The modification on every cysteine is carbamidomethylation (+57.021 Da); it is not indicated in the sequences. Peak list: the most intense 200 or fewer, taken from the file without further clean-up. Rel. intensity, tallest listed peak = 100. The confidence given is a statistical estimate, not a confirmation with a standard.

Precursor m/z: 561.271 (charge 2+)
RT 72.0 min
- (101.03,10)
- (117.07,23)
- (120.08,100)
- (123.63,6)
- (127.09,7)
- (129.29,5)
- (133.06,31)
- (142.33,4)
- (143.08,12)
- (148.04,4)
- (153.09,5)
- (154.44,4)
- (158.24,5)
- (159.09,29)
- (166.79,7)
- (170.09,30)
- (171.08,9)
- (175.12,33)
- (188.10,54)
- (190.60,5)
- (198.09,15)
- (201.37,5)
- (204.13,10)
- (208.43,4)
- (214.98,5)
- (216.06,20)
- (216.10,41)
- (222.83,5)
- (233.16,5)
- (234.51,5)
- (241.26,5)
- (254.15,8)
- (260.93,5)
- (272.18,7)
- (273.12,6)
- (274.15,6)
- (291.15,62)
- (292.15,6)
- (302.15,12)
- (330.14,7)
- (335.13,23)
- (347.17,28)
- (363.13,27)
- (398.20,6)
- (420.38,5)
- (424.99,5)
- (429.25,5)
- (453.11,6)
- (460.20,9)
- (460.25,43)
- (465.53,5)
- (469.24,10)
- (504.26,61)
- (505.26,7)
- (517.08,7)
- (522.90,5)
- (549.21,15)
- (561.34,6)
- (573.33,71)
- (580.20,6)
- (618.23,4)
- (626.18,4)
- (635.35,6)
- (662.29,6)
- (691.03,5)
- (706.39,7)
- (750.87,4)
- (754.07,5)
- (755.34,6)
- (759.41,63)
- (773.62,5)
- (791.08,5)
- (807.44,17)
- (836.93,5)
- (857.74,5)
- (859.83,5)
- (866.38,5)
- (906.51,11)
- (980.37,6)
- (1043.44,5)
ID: (carb)-GDFWLLGDR (99%)
PTMs: carbamylation on the N-terminus
Molecular formula: C51H72N14O15
Calculated monoisotopic mass: 1120.5302 Da
Explained intensity: 42%
Bond coverage: 7 of 8
Residues the ladder does not order: G7-D8
Labelled peaks: 101.03 is b1; 120.08 is immonium F; 159.09 is immonium W; 175.12 is y1; 216.06 is b2; 273.12 is y2-NH3; 330.14 is y3-NH3; 335.13 is a3; 347.17 is y3; 363.13 is b3; 460.25 is y4; 549.21 is b4; 573.33 is y5; 662.29 is b5; 759.41 is y6

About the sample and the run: Source organism: Homo sapiens. Experimental condition: clinical group: histologically normal; time: adult; material: liver; extract: basic reversed-phase peptide fractionation; method: basic reversed-phase fractionation, LTQ Orbitrap Velos; fraction: 20. Proteins were proteolysed with trypsin. Fragmentation: HCD.